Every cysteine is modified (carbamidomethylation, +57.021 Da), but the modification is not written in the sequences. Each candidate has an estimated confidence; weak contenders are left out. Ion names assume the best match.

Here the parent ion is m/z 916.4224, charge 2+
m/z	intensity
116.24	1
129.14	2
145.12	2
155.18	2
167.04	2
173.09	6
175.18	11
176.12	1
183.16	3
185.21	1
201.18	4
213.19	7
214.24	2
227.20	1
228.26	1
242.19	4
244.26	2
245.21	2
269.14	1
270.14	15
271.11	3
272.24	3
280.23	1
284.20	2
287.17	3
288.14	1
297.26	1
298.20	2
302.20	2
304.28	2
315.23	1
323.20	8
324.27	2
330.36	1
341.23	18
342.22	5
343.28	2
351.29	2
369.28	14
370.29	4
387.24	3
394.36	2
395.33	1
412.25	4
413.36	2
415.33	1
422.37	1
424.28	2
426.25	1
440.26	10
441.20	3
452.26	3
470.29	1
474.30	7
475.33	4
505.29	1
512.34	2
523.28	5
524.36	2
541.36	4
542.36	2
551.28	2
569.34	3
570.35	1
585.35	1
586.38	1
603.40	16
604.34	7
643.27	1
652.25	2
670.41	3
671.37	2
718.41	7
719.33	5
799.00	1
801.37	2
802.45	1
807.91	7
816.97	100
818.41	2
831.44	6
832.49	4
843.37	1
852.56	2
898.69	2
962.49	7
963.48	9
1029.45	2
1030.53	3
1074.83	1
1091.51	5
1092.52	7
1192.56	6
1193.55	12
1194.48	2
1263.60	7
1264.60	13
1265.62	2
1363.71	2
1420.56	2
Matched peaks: [(175.18, "y1 +R"), (474.30, "y4 +GLE"), (603.40, "y5 +E"), (718.41, "y6 +D"), (831.44, "y7 +L"), (962.49, "y8 +M"), (1091.51, "y9 +E"), (1192.56, "y10 +T"), (1263.60, "y11 +A"), (201.18, "b2 +EA"), (569.34, "b6"), (287.17, "y2-NH3"), (183.16, "b2-H2O"), (452.26, "b5-H2O"), (551.28, "b6-H2O"), (173.09, "a2"), (270.14, "a3"), (541.36, "a6"), (604.34, "y5 isotope")]
Potential peptides:
#1 EAPN[Deamidated]GVATEMLDEGLER: strong
Modifications: deamidation on N4; Monoisotopic mass: 1830.8306 Da; Matched intensity: 26%

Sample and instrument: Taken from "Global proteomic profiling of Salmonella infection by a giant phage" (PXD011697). The sample was prepared from Salmonella phage SPN3US. Experimental condition: material: cells; medium: M9CA medium with glucose. Digest: trypsin. Instrument: Orbitrap Fusion Lumos. Fragments were measured at unit resolution, so match them within 0.5 m/z.